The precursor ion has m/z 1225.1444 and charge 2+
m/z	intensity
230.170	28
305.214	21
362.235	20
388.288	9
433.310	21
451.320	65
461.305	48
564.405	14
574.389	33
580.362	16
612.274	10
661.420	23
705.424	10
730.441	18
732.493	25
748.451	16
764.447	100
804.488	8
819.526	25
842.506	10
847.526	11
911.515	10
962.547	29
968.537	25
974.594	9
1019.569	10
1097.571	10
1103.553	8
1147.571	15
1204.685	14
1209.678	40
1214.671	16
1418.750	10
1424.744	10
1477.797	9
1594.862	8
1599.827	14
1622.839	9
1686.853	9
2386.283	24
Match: (tmtpro)-GVISSVDGM(ox)SVEGFPSEK(tmtpro)
Match probability: 99%
Runners-up: nothing close
Mods: a TMTpro tag on the N-terminus, oxidation on M9 and a TMTpro tag on K18
Calculated monoisotopic mass: 2448.2703 Da
Precursor error: +1.6 ppm
Matched intensity: 62%
Cleavages seen: 14 of 17
From protein: Zinc finger FYVE domain-containing protein 16 (Zfyve16, Q80U44)
Protein positions: 1384-1401
Observed mass: 2448.274 Da
Stretches of unproven order: M9-V11, P15-S16
Fragment assignments: 305.214 = intact tag; 362.235 = b1; 433.310 = a2; 451.320 = y1; 461.305 = b2; 574.389 = b3; 580.362 = y2; 661.420 = b4; 730.441 = b5-H2O; 748.451 = b5; 764.447 = y4; 819.526 = a6; 847.526 = b6; 911.515 = y5; 962.547 = b7; 968.537 = y6; 1019.569 = b8; 1097.571 = y7

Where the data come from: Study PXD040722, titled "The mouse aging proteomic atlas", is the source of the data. Sample origin: Mus musculus. Sample details: strain: C57BL/6J; genotype: wild type; mixed in run: ages 6, 15, 24 and 30 months. Protease: trypsin. Mass spectrometer used: Orbitrap Fusion Lumos.